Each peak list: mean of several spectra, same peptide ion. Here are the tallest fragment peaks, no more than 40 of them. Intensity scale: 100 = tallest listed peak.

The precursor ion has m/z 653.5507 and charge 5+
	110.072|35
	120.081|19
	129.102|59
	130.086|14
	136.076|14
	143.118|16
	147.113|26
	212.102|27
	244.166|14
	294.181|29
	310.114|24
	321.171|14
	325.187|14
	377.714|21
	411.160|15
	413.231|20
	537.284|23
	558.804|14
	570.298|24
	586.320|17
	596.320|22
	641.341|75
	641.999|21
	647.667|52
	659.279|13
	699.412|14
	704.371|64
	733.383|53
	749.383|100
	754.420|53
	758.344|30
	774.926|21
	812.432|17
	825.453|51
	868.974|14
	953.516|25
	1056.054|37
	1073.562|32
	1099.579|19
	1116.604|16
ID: RLDNAALAAGISPNYINAHGKPQSISAETKR
Est. probability: 90%
PTMs: none
Calculated monoisotopic mass: 3262.7171 Da
Protein match: 4-alpha-glucanotransferase (malQ, P15977)
Protein positions: 5-35
Stretches of unproven order: R1-A5, A9-G10, P13-Y15, N17-K21, P22-R31
Explained peaks: Imm-H = 110.072; Imm-Y = 136.076; int PN = 212.102; b6²⁺ = 321.171; b7²⁺ = 377.714; b8²⁺ = 413.231; y10²⁺ = 558.804; b5 = 570.298; b6 = 641.341; y19³⁺ = 704.371; y20³⁺ = 733.383; b7 = 754.420; y15²⁺ = 812.432; b8 = 825.453; y16²⁺ = 868.974; b10 = 953.516; y19²⁺ = 1056.054; y20²⁺ = 1099.579; y10 = 1116.604

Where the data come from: This sample is of Escherichia coli origin. Spectra were acquired by HCD fragmentation.